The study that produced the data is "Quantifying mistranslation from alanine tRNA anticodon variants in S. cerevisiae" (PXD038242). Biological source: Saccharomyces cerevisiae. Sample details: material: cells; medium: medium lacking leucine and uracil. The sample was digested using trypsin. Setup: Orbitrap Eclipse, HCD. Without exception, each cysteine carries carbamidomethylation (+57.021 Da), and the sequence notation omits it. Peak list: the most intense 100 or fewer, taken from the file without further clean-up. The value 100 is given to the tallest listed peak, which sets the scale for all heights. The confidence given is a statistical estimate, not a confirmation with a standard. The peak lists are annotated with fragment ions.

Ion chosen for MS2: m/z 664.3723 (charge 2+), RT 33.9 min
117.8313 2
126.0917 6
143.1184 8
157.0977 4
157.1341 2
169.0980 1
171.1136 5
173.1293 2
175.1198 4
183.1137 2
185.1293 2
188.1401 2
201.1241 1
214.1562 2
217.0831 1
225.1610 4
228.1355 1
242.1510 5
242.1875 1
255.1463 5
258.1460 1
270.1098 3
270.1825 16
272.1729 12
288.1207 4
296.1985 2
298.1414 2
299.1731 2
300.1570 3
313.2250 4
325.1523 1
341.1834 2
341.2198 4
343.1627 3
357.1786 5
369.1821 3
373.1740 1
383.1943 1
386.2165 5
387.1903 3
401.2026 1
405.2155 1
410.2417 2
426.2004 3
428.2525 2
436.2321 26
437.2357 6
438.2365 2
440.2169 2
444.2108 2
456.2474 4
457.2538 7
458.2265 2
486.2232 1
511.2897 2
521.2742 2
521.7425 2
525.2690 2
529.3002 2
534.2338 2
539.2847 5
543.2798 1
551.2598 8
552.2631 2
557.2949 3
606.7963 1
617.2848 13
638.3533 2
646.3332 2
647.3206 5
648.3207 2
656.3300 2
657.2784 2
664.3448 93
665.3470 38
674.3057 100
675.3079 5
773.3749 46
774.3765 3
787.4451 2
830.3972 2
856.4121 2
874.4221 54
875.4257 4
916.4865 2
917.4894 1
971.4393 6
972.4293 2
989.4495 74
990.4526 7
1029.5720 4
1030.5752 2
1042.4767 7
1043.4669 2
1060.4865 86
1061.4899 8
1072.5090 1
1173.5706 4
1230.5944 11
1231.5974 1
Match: none found